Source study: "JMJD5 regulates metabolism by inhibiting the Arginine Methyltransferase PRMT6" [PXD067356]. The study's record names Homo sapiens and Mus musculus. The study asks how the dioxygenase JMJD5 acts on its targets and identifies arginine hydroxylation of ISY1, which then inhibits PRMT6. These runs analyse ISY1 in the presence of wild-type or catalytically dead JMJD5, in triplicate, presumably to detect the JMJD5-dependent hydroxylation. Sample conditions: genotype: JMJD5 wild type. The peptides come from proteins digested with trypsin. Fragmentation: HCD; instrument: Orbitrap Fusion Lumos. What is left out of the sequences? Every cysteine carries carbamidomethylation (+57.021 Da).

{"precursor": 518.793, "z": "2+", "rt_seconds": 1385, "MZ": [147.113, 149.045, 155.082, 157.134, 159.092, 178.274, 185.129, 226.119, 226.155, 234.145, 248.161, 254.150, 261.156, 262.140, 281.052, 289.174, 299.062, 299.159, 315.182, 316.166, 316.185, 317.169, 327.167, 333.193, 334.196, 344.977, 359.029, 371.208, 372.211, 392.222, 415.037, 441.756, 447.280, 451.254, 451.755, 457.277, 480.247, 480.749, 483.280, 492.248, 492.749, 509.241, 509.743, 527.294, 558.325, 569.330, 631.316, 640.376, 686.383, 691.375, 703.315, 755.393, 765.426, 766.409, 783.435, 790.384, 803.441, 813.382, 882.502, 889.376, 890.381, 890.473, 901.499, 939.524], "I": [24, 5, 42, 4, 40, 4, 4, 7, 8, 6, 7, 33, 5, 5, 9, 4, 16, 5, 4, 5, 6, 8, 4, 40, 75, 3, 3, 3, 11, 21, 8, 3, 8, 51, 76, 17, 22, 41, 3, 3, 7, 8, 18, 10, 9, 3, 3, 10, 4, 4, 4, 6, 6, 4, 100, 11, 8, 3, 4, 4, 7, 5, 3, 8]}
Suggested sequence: PGVPQTPVNK, 99%
Theoretical neutral mass: 1035.5713 Da
Backbone bonds with an ion: 8 of 9
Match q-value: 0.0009
Measured neutral mass: 1035.571 Da
Identified fragments:
m/z 147.113: y(1)
m/z 261.156: y(2)
m/z 457.277: y(4)
m/z 558.325: y(5)
m/z 686.383: y(6)
m/z 783.435: y(7)
m/z 392.222: y(7)^2+
m/z 882.502: y(8)
m/z 441.756: y(8)^2+
m/z 939.524: y(9)
m/z 155.082: b(2)
m/z 254.150: b(3)
m/z 890.473: b(9)
m/z 765.426: y(7)-H2O
m/z 766.409: y(7)-NH3
m/z 333.193: b(4)-H2O
m/z 226.155: a(3)
m/z 327.167: internal-PQT